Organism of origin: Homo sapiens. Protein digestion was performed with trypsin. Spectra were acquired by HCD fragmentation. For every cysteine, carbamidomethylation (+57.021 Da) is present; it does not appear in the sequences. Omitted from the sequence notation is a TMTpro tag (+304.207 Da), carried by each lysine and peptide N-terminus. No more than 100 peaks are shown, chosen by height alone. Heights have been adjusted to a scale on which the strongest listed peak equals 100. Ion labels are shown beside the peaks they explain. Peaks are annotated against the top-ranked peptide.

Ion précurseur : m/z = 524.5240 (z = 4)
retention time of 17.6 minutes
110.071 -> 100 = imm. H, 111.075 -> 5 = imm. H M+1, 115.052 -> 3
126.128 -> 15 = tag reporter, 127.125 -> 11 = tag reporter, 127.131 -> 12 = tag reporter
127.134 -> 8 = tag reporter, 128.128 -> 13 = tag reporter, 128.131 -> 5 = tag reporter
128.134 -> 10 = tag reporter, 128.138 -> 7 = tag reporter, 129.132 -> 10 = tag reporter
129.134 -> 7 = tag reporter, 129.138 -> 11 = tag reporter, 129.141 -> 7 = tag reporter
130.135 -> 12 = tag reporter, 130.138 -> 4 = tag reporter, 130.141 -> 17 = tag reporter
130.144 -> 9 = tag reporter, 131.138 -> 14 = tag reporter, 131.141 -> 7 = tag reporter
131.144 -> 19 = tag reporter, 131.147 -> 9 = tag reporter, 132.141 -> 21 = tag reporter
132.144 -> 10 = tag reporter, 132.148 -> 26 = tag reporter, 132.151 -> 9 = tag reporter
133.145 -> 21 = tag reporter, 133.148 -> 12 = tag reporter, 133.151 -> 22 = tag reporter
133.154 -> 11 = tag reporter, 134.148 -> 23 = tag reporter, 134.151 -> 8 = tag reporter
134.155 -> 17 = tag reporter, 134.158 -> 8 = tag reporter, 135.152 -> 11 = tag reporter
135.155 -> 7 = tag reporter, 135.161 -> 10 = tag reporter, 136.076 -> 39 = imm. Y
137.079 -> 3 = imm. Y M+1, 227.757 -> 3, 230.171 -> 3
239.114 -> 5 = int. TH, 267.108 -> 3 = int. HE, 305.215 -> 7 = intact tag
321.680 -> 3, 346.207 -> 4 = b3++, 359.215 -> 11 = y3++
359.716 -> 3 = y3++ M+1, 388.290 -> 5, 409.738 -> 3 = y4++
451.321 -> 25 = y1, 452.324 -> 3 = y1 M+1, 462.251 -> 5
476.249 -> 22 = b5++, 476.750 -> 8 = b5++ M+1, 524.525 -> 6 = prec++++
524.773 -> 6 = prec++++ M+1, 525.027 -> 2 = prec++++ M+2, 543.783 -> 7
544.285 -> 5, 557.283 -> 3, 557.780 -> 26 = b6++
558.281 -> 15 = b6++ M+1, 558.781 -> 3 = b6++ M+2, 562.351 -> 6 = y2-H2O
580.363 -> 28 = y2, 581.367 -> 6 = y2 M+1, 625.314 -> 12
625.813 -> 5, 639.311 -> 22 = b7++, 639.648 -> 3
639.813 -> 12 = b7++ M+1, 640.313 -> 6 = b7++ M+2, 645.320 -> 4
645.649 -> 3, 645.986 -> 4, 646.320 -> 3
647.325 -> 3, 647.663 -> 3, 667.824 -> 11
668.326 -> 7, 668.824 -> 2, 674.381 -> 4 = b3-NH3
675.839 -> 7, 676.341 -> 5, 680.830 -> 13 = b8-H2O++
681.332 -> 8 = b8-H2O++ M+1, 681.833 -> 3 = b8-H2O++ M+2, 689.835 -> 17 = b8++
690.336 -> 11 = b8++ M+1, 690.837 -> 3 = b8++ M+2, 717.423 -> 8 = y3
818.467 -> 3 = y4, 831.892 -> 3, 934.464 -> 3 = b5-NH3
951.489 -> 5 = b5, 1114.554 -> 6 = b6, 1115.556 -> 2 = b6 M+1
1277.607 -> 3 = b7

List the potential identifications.
#1 RTEMEYYTHEK (prob. 99%)

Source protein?
Ligand-dependent nuclear receptor-interacting factor 1 (LRIF1, Q5T3J3), residues 692 to 702.

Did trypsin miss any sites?
The count is 1, after R1.

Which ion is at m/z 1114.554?
At m/z 1114.554 the ion is b6, which denotes the first 6 residues (RTEMEY), charge 1+.